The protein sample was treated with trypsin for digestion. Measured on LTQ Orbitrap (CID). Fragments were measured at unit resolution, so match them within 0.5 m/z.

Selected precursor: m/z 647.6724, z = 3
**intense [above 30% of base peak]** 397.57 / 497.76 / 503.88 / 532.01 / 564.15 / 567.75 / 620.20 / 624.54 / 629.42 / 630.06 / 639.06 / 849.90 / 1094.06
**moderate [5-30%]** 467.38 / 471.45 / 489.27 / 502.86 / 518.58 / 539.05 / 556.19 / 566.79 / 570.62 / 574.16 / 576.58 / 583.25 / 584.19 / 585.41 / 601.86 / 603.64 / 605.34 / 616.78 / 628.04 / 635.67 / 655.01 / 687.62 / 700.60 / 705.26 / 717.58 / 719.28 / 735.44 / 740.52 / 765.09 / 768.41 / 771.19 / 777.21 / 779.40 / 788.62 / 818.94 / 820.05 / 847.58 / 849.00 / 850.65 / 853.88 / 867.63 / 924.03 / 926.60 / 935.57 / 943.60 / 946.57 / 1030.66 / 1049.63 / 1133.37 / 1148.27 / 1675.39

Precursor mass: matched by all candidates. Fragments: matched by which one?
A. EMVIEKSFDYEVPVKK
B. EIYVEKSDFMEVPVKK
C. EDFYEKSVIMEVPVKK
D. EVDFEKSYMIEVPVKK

Option: B; peptide: EIYVEKSDFMEVPVKK. Ion types: b and y; matched: 5 for A, 9 for B, 7 for C and 5 for D.

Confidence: 99%
Ion assignments: {"y(4)": 471.45, "y(8)^2": 489.27, "b(9)^2": 556.19, "y(5)": 570.62, "y(12)^2": 719.28, "y(13)^2": 768.41, "y(14)^2": 849.90}